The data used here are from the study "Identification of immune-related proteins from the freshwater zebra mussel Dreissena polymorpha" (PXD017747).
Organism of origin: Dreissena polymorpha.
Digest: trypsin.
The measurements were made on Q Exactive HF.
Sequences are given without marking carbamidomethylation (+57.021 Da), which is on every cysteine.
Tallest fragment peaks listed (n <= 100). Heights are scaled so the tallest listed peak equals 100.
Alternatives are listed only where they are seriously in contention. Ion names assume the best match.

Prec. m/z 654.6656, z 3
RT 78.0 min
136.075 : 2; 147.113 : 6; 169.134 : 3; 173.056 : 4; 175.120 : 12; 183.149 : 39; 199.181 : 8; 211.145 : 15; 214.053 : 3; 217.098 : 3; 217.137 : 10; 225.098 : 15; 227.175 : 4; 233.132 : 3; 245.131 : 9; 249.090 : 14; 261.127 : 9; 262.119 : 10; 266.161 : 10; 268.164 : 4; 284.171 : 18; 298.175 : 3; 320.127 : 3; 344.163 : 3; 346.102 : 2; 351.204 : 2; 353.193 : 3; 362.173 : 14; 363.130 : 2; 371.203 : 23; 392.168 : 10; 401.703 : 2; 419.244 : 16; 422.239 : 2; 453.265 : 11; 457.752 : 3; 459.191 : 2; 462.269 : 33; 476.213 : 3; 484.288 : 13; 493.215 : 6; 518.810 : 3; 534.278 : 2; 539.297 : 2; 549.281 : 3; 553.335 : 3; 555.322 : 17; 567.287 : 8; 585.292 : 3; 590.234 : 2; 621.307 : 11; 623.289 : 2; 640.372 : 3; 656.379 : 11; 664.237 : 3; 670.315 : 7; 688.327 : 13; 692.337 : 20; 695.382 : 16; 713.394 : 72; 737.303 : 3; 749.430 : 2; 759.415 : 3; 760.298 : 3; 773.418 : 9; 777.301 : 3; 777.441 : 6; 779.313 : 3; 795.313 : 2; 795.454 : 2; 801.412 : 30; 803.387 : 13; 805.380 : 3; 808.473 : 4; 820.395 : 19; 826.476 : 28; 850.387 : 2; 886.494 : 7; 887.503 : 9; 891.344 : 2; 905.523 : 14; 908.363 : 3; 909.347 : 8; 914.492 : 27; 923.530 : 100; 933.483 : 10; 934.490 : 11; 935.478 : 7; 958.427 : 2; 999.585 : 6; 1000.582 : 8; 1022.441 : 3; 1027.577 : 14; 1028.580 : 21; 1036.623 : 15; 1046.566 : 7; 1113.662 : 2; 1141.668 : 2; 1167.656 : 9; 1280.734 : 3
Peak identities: y1 +K at 147.113 | y2 +H at 284.171 | y3 +S at 371.203 | y4 +L at 484.288 | y5 +A at 555.322 | y6 +T at 656.379 | y7 +G at 713.394 | y8 +L at 826.476 | y9 +P at 923.530 | y9(2+) at 462.269 | y10 +L at 1036.623 | y10(2+) at 518.810 | y11 +M at 1167.656 | y12 +L at 1280.734 | b2 +GD at 173.056 | b3 +F at 320.127 | y2-18 at 266.161 | y3-18 at 353.193 | y7-18 at 695.382 | y8-18 at 808.473 | y9-18 at 905.523 | y9-18(2+) at 453.265 | b6-18 at 664.237 | b8-18 at 908.363 | b8-17 at 909.347 | b9-17 at 1022.441 | internal LP-28 at 183.149 | internal LP at 211.145 | internal LM-28 at 217.137 | internal SH at 225.098 | internal M[Oxidation]L-28 at 233.132 | internal LM at 245.131 | internal TM[Oxidation] at 249.090 | internal M[Oxidation]L at 261.127 | internal FN at 262.119 | internal PLG at 268.164 | internal TM[Oxidation]L-18 at 344.163 | internal TM[Oxidation]L at 362.173 | internal NTM[Oxidation] at 363.130 | internal M[Oxidation]LM at 392.168 | internal TM[Oxidation]LM at 493.215 | internal PLGTAL at 553.335
Sequence: GDFNTM[Oxidation]LMLPLGTALSHK - 0.99
PTMs: oxidation on M6; Molecular formula: C86H140N22O26S2; Mass error: -0.0 ppm; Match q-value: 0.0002; Taxon: Dreissena polymorpha; Order not fixed by the main ion series: G1-D2, N4-M6
Apparently also in the isolation window: RVEESSILLLQASDMLR, 3+, precursor 654.02. Ions: y1 at 175.120 | y3 at 419.244 | y5 at 621.307 | b6 at 688.327 | y6 at 692.337 | b7 at 801.412 | y7 at 820.395 | b8 at 914.492 | y8 at 933.483 | b9 at 1027.577 | y9 at 1046.566